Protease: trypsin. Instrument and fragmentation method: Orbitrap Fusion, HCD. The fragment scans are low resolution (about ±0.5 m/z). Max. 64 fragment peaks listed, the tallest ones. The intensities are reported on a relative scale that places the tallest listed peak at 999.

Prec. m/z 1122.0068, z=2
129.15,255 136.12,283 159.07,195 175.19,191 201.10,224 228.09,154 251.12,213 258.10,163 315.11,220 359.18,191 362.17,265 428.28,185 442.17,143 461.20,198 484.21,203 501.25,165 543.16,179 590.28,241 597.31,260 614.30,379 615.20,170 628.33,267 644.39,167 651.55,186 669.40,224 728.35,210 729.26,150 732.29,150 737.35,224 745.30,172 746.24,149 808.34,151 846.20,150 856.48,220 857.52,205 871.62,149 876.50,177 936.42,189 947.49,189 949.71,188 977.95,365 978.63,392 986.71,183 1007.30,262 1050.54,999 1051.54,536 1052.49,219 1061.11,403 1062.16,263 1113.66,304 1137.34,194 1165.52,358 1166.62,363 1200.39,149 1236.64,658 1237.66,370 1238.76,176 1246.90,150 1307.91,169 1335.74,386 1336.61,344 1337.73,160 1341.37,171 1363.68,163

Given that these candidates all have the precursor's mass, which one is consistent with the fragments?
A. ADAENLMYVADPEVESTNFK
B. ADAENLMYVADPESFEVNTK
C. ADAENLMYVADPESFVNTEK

B. The matched b and y ions number 10 for A, 14 for B and 12 for C.

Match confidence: high
Ion assignments: 129.15 [y1-H2O], 136.12 [Y immonium], 159.07 [a2], 258.10 [b3], 359.18 [a4], 362.17 [y3], 461.20 [y4], 484.21 [b5-NH3], 501.25 [b5], 590.28 [y5], 597.31 [b6-NH3], 614.30 [b6], 615.20 [b6 13C], 728.35 [b7-NH3], 737.35 [y6], 745.30 [b7], 936.42 [y8-NH3], 1007.30 [b9], 1050.54 [y9], 1051.54 [y9 13C], 1165.52 [y10], 1236.64 [y11], 1237.66 [y11 13C], 1335.74 [y12], 1336.61 [y12 13C]